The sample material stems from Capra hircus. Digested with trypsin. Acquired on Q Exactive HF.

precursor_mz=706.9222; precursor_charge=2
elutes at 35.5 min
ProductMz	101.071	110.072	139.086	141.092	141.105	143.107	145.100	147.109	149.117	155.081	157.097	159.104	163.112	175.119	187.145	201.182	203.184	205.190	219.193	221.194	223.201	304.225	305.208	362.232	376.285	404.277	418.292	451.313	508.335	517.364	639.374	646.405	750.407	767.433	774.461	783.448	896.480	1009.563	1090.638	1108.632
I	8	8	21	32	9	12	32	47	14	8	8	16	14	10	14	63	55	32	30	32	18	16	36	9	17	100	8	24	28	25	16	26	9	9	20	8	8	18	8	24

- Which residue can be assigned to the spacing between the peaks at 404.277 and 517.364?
  A gap of 113.087 fits leucine or isoleucine (L/I), residue mass 113.084.

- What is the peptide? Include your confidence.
  [iTRAQ8plex]-VIEQMGK[iTRAQ8plex] (confident, 99%)

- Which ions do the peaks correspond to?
  451.313 -> y1; 508.335 -> y2; 639.374 -> y3; 767.433 -> y4; 896.480 -> y5; 1009.563 -> y6; 404.277 -> b1; 517.364 -> b2; 646.405 -> b3; 774.461 -> b4; 750.407 -> y4-NH3; 376.285 -> a1; 101.071 -> imm Q; 305.208 -> cleaved tag

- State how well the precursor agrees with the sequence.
  Theoretical m/z 706.9232; mass error -1.4 ppm.